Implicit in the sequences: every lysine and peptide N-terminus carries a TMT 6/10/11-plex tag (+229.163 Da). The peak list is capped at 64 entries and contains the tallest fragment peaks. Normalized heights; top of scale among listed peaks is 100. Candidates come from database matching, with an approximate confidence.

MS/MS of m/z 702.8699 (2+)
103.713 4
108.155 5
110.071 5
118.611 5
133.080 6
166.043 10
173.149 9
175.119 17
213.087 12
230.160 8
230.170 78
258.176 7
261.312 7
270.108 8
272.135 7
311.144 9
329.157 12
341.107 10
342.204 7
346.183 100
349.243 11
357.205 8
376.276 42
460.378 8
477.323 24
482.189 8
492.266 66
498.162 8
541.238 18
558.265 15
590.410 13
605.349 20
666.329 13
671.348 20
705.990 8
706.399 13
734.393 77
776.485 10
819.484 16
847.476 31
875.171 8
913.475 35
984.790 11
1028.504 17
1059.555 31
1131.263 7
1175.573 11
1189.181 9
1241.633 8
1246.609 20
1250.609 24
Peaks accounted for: 175.12 -> y1, 346.18 -> y3, 558.27 -> y5, 671.35 -> y6, 913.48 -> y8, 1028.50 -> y9, 492.27 -> b2, 605.35 -> b3, 734.39 -> b4, 847.48 -> b5, 1059.56 -> b7, 272.14 -> y2-NH3, 329.16 -> y3-NH3, 541.24 -> y5-NH3, 349.24 -> a1, 706.40 -> a4, 819.48 -> a5, 213.09 -> internal PD, 270.11 -> internal PDG, 230.17 -> cleaved tag
Ranking:
* FDLELPDGNR (almost certain)
Chemical formula: C59[13C]4H98N15[15N]O20 | Theoretical neutral mass: 1403.7248 Da | Precursor error: +0.3 ppm | Explained intensity: 65% | Measured neutral mass: 1403.725 Da

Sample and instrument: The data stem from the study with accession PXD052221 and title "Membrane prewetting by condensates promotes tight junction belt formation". The sample derives from Canis lupus familiaris. Recorded for this sample: strain: MDCK-II. Digest: trypsin. The spectra were recorded on Orbitrap Fusion Lumos.